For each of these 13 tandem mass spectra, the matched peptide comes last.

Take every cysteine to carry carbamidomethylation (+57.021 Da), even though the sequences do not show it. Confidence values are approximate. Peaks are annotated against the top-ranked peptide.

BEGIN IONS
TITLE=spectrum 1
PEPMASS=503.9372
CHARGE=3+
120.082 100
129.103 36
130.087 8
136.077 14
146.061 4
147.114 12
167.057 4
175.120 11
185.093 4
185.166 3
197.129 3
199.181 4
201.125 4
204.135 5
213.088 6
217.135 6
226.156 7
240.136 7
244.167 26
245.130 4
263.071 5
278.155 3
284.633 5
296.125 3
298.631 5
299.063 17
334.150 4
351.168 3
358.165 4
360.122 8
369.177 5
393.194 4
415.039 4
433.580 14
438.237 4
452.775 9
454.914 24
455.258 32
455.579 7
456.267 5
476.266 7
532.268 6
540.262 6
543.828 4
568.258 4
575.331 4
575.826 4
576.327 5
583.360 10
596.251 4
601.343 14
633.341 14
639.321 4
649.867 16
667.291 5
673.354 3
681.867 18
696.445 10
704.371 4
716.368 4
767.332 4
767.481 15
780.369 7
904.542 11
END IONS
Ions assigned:
147.114	y1 +K
244.167	y2 +P
583.360	y5 +KPN
696.445	y6 +L
767.481	y7 +A
904.542	y8 +H
452.775	y8++
575.826	y10++ +M[Oxidation]V
633.341	y11++ +D
681.867	y12++ +P
454.914	y12+++
245.130	b2 +FP
129.103	y1-H2O
130.087	y1-NH3
226.156	y2-H2O
438.237	y4-NH3
543.828	y10-CH4SO++
601.343	y11-CH4SO++
649.867	y12-CH4SO++
673.354	y12-NH3++
217.135	a2
185.093	internal PD-CO
213.088	internal PD
263.071	internal DM[Oxidation]
360.122	internal PDM[Oxidation]
596.251	internal PDM[Oxidation]VH
667.291	internal PDM[Oxidation]VHA
120.082	immonium F
576.327	y10++ isotope
Suggested sequence: FPDM[Oxidation]VHALKPNPK, firm
Calculated monoisotopic mass: 1508.7810 Da; Precursor mass error: +5.8 ppm; Matched intensity: 63%; Backbone bonds with an ion: 9 of 12; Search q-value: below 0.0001

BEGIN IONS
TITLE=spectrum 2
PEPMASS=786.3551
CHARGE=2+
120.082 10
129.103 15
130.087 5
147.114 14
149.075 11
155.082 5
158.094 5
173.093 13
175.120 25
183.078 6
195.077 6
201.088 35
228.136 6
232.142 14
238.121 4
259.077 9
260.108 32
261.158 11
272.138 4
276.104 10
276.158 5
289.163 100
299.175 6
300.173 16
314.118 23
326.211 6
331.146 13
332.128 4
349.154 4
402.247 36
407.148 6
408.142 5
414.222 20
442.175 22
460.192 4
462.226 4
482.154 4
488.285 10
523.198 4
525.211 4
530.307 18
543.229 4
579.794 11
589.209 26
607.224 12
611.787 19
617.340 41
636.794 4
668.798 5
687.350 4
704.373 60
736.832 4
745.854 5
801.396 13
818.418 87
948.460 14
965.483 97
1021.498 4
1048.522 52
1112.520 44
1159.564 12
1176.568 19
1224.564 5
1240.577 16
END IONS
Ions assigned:
175.120	y1 +R
232.142	y2 +G
289.163	y3 +G
402.247	y4 +I
530.307	y5 +Q
617.340	y6 +S
704.373	y7 +S
818.418	y8 +N
965.483	y9 +F
1112.520	y10 +M[Oxidation]
1240.577	y11 +Q
201.088	b2 +EA
332.128	b3 +M
460.192	b4 +Q
607.224	b5 +M[Oxidation]
158.094	y1-NH3
272.138	y3-NH3
687.350	y7-NH3
801.396	y8-NH3
948.460	y9-NH3
1048.522	y10-CH4SO
611.787	y11-H2O++
183.078	b2-H2O
314.118	b3-H2O
442.175	b4-H2O
543.229	b5-CH4SO
589.209	b5-H2O
173.093	a2
228.136	internal IGG
260.108	internal MQ
276.104	internal QM[Oxidation]
299.175	internal QIG
331.146	internal AMQ
349.154	internal FNS
120.082	immonium F
Suggested sequence: EAMQM[Oxidation]FNSSQIGGR, firm
Calculated monoisotopic mass: 1570.6868 Da; Precursor mass error: +5.6 ppm; Matched intensity: 79%; Backbone bonds with an ion: 12 of 13; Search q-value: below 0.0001

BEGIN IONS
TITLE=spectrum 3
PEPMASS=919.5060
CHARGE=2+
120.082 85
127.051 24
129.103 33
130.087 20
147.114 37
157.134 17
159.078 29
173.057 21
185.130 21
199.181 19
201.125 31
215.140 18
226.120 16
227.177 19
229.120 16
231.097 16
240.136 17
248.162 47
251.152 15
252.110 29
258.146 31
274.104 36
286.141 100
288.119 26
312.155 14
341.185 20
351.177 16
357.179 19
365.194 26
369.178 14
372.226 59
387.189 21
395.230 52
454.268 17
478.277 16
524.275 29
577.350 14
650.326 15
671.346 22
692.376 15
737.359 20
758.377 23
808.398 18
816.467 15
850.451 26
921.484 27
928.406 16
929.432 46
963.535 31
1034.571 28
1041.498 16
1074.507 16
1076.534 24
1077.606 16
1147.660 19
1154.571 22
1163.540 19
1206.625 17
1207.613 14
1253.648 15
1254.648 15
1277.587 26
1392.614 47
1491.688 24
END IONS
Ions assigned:
147.114	y1 +K
372.226	y3 +PQ
650.326	y5 +YD
928.406	y7 +DY
1041.498	y8 +L
1154.571	y9 +L
1253.648	y10 +V
159.078	b2 +SA
129.103	y1-H2O
130.087	y1-NH3
258.146	y2-NH3
341.185	b4-H2O
454.268	b5-H2O
1254.648	y10 isotope
Suggested sequence: SALSLLVLLDYYDPQK, firm
Calculated monoisotopic mass: 1836.9873 Da; Precursor mass error: +5.5 ppm; Matched intensity: 21%; Backbone bonds with an ion: 8 of 15; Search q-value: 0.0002

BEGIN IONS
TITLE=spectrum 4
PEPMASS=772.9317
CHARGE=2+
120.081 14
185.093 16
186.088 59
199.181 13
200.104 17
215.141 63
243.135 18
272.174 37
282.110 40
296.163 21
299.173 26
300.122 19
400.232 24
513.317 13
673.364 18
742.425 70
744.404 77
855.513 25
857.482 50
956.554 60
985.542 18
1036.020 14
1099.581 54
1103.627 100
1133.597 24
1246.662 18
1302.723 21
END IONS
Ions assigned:
272.174	y2 +PR
400.232	y3 +Q
513.317	y4 +I
742.425	y6 +TQ
855.513	y7 +L
956.554	y8 +T
1103.627	y9 +F
1302.723	y11 +AQ
243.135	b2 +EI
296.163	b3-H2O
215.141	a2
200.104	internal AQ
120.081	immonium F
Suggested sequence: EIAQFTLTQIQPR, firm
Calculated monoisotopic mass: 1543.8358 Da; Precursor mass error: +8.4 ppm; Matched intensity: 52%; Backbone bonds with an ion: 8 of 12; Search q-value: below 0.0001

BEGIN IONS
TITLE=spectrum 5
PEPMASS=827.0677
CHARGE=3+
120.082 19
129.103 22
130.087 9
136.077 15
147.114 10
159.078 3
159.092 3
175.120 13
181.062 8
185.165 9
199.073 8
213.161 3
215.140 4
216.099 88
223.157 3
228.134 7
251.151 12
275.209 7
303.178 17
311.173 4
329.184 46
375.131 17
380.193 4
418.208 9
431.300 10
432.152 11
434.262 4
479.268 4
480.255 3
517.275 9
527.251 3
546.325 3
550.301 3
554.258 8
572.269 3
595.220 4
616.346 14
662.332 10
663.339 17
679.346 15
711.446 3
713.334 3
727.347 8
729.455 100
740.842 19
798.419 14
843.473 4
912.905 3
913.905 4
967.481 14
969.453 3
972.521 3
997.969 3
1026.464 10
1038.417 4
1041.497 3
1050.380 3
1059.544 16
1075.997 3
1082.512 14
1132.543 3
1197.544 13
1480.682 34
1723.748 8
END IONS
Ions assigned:
147.114	y1 +K
275.209	y2 +K
431.300	y4 +GV
546.325	y5 +D
967.481	y9
1082.512	y10 +D
1197.544	y11 +D
1480.682	y13 +PW
740.842	y13++
1723.748	y16 +GGE
912.905	y17++ +T
969.453	y18++ +L
997.969	y19++ +G
1026.464	y20++ +G
1075.997	y21++ +V
1132.543	y22++ +L
216.099	b2 +SQ
329.184	b3 +L
129.103	y1-H2O
130.087	y1-NH3
199.073	b2-NH3
311.173	b3-H2O
159.078	internal TG
185.165	internal LV-CO
213.161	internal LV
215.140	internal LT
228.134	internal GGL
136.077	immonium Y
159.092	immonium W
Suggested sequence: SQLVGGLTGGEPWDDGSNYDGVKK, firm
Calculated monoisotopic mass: 2478.1663 Da; Precursor mass error: +6.0 ppm; Matched intensity: 50%; Backbone bonds with an ion: 15 of 23; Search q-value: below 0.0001

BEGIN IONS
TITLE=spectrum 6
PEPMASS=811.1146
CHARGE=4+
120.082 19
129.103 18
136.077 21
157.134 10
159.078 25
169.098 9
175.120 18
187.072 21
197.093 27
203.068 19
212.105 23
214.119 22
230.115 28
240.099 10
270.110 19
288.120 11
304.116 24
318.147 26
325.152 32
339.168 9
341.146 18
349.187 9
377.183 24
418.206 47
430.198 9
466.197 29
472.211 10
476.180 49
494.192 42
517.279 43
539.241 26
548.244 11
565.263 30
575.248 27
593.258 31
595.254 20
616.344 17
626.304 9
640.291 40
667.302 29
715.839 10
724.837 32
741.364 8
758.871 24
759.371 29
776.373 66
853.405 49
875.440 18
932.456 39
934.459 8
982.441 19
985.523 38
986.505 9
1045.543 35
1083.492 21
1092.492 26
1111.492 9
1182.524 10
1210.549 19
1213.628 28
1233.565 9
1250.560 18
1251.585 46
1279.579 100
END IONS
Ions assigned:
175.120	y1 +R
418.206	y4 +GGE
517.279	y5 +V
616.344	y6 +V
776.373	y7 +C
875.440	y8 +V
932.456	y9 +G
1092.492	y10 +C
1250.560	y12 +GT
724.837	y14++ +PT
187.072	b2 +DA
288.120	b3 +T
430.198	b5 +AA
667.302	y13-H2O++
715.839	y14-H2O++
270.110	b3-H2O
341.146	b4-H2O
159.078	a2
214.119	internal VGG
136.077	immonium Y
Suggested sequence: DATAAGVNVHYYEDESAPTGTCGVCVVGGER, good
Calculated monoisotopic mass: 3240.4088 Da; Precursor mass error: +6.3 ppm; Matched intensity: 32%; Backbone bonds with an ion: 13 of 30; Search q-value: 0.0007

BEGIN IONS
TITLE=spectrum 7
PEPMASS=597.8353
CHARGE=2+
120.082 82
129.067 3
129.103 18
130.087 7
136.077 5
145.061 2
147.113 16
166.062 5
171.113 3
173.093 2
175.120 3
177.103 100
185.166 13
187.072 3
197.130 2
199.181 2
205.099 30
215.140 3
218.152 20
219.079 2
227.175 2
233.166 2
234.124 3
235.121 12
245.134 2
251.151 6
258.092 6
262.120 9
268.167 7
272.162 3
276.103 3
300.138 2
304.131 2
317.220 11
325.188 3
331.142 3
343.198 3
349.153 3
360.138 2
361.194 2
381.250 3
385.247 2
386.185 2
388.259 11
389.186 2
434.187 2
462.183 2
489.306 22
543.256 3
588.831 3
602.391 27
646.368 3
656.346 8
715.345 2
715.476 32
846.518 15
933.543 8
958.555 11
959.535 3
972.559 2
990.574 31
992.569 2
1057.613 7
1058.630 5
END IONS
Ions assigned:
147.113	y1 +K
218.152	y2 +A
317.220	y3 +V
388.259	y4 +A
489.306	y5 +T
602.391	y6 +L
715.476	y7 +L
846.518	y8 +M
933.543	y9 +S
990.574	y10 +G
205.099	b2 +GF
262.120	b3 +G
349.153	b4 +S
129.103	y1-H2O
130.087	y1-NH3
972.559	y10-H2O
331.142	b4-H2O
462.183	b5-H2O
177.103	a2
234.124	a3
588.831	prec-H2O++
145.061	internal GS
171.113	internal AV
173.093	internal TA
197.130	internal LT-H2O
199.181	internal LL-CO
215.140	internal LT
219.079	internal SM
227.175	internal LL
245.134	internal ML
258.092	internal GSM-H2O
272.162	internal TAV
276.103	internal GSM
343.198	internal TAVA
385.247	internal LTAV
389.186	internal GSML
120.082	immonium F
Suggested sequence: GFGSMLLTAVAK, firm
Calculated monoisotopic mass: 1193.6478 Da; Precursor mass error: +6.9 ppm; Matched intensity: 81%; Backbone bonds with an ion: 10 of 11; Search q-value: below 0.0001

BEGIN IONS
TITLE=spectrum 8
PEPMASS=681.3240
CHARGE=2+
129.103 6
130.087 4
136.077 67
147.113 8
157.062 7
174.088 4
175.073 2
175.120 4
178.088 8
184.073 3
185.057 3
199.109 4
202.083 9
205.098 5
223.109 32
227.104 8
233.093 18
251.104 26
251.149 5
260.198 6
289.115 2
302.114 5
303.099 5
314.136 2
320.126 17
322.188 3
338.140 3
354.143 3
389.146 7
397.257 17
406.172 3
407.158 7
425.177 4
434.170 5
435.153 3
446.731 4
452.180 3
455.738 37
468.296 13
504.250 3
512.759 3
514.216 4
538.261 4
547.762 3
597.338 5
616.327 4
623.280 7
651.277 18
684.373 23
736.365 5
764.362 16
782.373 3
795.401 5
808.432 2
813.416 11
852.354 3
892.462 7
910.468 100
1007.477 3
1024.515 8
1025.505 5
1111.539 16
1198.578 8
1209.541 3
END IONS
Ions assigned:
147.113	y1 +K
260.198	y2 +L
397.257	y3 +H
468.296	y4 +A
597.338	y5 +E
684.373	y6 +S
813.416	y7 +E
910.468	y8 +P
455.738	y8++
1024.515	y9 +N
512.759	y9++
1111.539	y10 +S
1198.578	y11 +S
251.104	b2 +YS
338.140	b3 +S
452.180	b4 +N
129.103	y1-H2O
130.087	y1-NH3
795.401	y7-H2O
892.462	y8-H2O
446.731	y8-H2O++
1007.477	y9-NH3
504.250	y9-NH3++
547.762	y10-NH3++
233.093	b2-H2O
320.126	b3-H2O
434.170	b4-H2O
435.153	b4-NH3
223.109	a2
157.062	internal SS-H2O
174.088	internal SN-CO
175.073	internal SS
184.073	internal SN-H2O
199.109	internal PE-CO
202.083	internal SN
227.104	internal PE
289.115	internal SSN
314.136	internal PES
322.188	internal AHL
425.177	internal SEAH
514.216	internal PESEA
651.277	internal PESEAH
136.077	immonium Y
Suggested sequence: YSSNPESEAHLK, firm
Calculated monoisotopic mass: 1360.6259 Da; Precursor mass error: +5.5 ppm; Matched intensity: 83%; Backbone bonds with an ion: 11 of 11; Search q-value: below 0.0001

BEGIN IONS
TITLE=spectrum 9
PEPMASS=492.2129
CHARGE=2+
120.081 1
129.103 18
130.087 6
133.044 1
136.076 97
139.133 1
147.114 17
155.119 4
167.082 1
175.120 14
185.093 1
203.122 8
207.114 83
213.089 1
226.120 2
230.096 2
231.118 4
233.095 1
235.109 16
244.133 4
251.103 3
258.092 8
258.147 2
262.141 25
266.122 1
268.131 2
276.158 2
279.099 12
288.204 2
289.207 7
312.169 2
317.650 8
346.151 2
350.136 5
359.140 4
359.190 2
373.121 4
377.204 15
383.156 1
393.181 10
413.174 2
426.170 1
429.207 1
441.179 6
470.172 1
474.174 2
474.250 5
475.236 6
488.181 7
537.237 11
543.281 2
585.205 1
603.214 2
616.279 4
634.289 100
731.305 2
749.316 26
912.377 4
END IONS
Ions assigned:
147.114	y1 +K
276.158	y2 +E
377.204	y3 +T
537.237	y4 +C
634.289	y5 +P
317.650	y5++
749.316	y6 +D
912.377	y7 +Y
235.109	b2 +AY
350.136	b3 +D
129.103	y1-H2O
130.087	y1-NH3
258.147	y2-H2O
359.190	y3-H2O
616.279	y5-H2O
731.305	y6-H2O
207.114	a2
185.093	internal DP-CO
213.089	internal DP
230.096	internal PC-CO
251.103	internal YD-CO
258.092	internal PC
279.099	internal YD
359.140	internal PCT
373.121	internal DPC
488.181	internal PCTE
133.044	immonium C(cam)
136.076	immonium Y
Suggested sequence: AYDPCTEK, firm
Calculated monoisotopic mass: 982.4066 Da; Precursor mass error: +4.7 ppm; Matched intensity: 79%; Backbone bonds with an ion: 7 of 7; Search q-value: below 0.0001

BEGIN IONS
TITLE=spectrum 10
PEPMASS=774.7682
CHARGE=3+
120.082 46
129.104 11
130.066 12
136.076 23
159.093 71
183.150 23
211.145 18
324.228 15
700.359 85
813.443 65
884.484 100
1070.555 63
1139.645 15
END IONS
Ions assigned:
700.359	y6
813.443	y7 +I
884.484	y8 +A
1070.555	y9 +W
211.145	b2 +LP
324.228	b3 +I
1139.645	b10
183.150	a2
120.082	immonium F
159.093	immonium W
Suggested sequence: LPIIFVVENNLWAIGMSHLR, good
Calculated monoisotopic mass: 2321.2718 Da; Precursor mass error: +4.7 ppm; Matched intensity: 92%; Backbone bonds with an ion: 7 of 19; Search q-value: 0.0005

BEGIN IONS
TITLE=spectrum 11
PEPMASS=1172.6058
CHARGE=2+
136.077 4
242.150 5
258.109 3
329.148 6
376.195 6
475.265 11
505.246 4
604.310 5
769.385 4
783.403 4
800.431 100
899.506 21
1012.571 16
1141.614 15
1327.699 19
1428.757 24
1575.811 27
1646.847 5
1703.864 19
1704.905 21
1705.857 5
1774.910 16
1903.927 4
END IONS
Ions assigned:
376.195	y4
475.265	y5 +V
604.310	y6 +E
800.431	y8 +PV
899.506	y9 +V
1012.571	y10 +I
1141.614	y11 +E
1327.699	y12 +W
1428.757	y13 +T
1575.811	y14 +F
1646.847	y15 +A
1703.864	y16 +G
1774.910	y17 +A
1903.927	y18 +E
242.150	b3 +GIA
769.385	b9
783.403	y8-NH3
258.109	internal QE
329.148	internal AQE
Suggested sequence: GIAAQEAGAFTWEIVPVEVSGGR, firm
Calculated monoisotopic mass: 2343.1859 Da; Precursor mass error: +4.7 ppm; Matched intensity: 90%; Backbone bonds with an ion: 15 of 22; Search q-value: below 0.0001

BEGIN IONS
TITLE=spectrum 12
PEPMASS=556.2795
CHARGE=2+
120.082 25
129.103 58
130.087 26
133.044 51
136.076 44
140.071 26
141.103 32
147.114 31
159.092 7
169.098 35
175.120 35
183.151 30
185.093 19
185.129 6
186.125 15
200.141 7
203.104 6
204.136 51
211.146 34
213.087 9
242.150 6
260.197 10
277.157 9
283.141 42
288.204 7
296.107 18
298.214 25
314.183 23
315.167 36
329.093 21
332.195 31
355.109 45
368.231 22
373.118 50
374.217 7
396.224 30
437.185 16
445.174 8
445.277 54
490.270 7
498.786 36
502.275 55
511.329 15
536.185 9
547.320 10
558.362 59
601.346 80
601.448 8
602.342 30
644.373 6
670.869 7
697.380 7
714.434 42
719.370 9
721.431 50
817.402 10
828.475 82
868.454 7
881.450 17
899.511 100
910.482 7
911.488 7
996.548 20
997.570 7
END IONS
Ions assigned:
147.114	y1 +K
204.136	y2 +G
332.195	y3 +Q
445.277	y4 +L
558.362	y5 +L
721.431	y6 +Y
881.450	y7 +C
129.103	y1-H2O
130.087	y1-NH3
186.125	y2-H2O
314.183	y3-H2O
315.167	y3-NH3
213.087	b2-H2O
373.118	b3-H2O
536.185	b4-H2O
203.104	a2
437.185	internal CYL
133.044	immonium C(cam)
136.076	immonium Y
Suggested sequence: ETCYLLQGK, firm
Calculated monoisotopic mass: 1110.5379 Da; Precursor mass error: +5.8 ppm; Matched intensity: 38%; Backbone bonds with an ion: 7 of 8; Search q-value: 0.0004

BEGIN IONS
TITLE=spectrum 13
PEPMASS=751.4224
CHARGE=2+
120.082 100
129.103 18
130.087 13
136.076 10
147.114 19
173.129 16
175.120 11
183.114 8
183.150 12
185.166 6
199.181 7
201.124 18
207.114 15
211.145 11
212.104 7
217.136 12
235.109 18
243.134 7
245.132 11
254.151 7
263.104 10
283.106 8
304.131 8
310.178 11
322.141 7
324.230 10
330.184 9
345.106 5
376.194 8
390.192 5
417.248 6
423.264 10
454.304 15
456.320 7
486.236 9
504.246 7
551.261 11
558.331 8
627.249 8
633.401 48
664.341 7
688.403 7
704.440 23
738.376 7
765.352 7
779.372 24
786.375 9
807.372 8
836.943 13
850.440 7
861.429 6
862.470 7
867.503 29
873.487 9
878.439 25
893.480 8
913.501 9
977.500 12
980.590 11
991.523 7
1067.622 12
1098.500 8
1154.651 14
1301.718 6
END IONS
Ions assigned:
147.114	y1 +K
310.178	y2 +Y
423.264	y3 +L
633.401	y5 +PL
704.440	y6 +A
867.503	y7 +Y
980.590	y8 +L
1067.622	y9 +S
1154.651	y10 +S
1301.718	y11 +F
201.124	b2 +IS
129.103	y1-H2O
130.087	y1-NH3
183.114	b2-H2O
330.184	b3-H2O
504.246	b5-H2O
173.129	a2
183.150	internal PL-CO
207.114	internal SF-CO
211.145	internal PL
235.109	internal SF
304.131	internal SFS-H2O
322.141	internal SFS
324.230	internal PLL
120.082	immonium F
136.076	immonium Y
Suggested sequence: ISFSSLYAPLLYK, firm
Calculated monoisotopic mass: 1500.8228 Da; Precursor mass error: +4.9 ppm; Matched intensity: 57%; Backbone bonds with an ion: 10 of 12; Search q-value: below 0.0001

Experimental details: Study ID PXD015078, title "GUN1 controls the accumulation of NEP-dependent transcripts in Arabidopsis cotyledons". The biological source of the sample is Arabidopsis thaliana. Soluble proteins from ground 6 DAS seedlings in HEPES buffer, short SDS-PAGE, in-gel trypsin digestion; nanoLC on a 40 cm C18 column, 60 min gradient, Q Exactive HF DDA (top 30). The protease here was trypsin.